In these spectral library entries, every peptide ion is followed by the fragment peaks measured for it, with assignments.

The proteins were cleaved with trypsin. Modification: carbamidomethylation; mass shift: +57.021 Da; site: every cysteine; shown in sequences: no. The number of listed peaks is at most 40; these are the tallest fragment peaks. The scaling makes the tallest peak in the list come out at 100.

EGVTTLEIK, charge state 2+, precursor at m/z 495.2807
84.04 66
86.09 100 Imm-L/I
110.07 77
129.10 66
136.06 45
167.08 55
175.11 66
185.09 88
187.07 55 b2
215.14 66
243.14 92
260.20 77 y2
294.14 44
298.17 77
361.23 44
371.23 89 y3-18
381.16 45
389.25 44 y3
477.25 55
502.34 44 y4
519.26 44
530.25 44
547.27 33
548.27 33
589.35 44
603.39 33 y5
660.38 22
669.33 22
680.30 22
681.33 29
690.40 33
704.43 88 y6
734.40 33
775.44 22
793.38 22
877.43 22
1106.52 11
1406.63 12
Confidence in the match: very strong